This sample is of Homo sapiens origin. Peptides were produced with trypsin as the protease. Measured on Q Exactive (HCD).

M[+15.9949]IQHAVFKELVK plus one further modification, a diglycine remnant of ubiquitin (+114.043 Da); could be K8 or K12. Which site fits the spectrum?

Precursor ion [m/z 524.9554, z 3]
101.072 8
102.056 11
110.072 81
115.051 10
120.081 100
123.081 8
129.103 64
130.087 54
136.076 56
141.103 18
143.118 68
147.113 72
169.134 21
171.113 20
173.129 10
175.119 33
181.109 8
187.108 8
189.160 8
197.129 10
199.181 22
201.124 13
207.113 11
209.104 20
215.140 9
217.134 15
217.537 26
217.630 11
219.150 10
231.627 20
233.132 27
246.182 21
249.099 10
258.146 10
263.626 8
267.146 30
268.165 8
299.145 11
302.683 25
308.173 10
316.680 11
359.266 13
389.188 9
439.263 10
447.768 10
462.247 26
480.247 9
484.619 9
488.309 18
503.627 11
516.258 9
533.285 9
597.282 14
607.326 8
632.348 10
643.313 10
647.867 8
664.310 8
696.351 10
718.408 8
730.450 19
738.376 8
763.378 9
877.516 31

With the modification at K8, the peptide reads M[+15.9949]IQHAVFK[+114.0429]ELVK. Ion(s) y1 at 147.113, y2 at 246.182 and y4 at 488.309: match for K8, no match for K12.

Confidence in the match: near certain
Assigned peaks: 101.072 Imm-Q, 102.056 Imm-E, 110.072 Imm-H, 120.081 Imm-F, 129.103 y1-H2O, 130.087 y1-NH3, 147.113 y1, 197.129 b2-CH4SO, 233.132 a2, 246.182 y2, 263.626 b4²⁺, 299.145 b5²⁺, 308.173 internal-HAV, 359.266 y3, 389.188 b3, 439.263 y6²⁺, 462.247 b4-CH4SO, 488.309 y4, 503.627 precursor-CH4SO³⁺, 533.285 b5-CH4SO, 597.282 b5, 632.348 b6-CH4SO, 647.867 y10-H2O²⁺, 696.351 b6, 730.450 y5, 877.516 y6